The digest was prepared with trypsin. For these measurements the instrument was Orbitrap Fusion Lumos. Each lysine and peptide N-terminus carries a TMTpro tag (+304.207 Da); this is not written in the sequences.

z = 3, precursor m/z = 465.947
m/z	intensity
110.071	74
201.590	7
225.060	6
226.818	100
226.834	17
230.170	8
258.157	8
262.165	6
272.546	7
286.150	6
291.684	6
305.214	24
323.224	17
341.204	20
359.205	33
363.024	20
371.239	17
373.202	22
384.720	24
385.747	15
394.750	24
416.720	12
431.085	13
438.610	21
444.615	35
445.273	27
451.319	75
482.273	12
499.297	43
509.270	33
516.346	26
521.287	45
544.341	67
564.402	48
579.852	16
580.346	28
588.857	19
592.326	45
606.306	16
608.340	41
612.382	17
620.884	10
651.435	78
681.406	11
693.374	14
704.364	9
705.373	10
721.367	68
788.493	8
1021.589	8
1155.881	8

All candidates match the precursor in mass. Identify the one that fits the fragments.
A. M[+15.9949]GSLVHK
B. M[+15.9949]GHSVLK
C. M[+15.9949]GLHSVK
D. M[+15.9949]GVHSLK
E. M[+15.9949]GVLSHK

It is D, M[+15.9949]GVHSLK.

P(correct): 99%
Fragment ions:
110.071	H immonium
305.214	whole tag
373.202	b4^2
385.747	y4-18^2
394.750	y4^2
416.720	b5^2
444.615	precursor-64^3
445.273	b2-64
451.319	y1
509.270	b2
544.341	b3-64
564.402	y2
580.346	a3
608.340	b3
651.435	y3
788.493	y4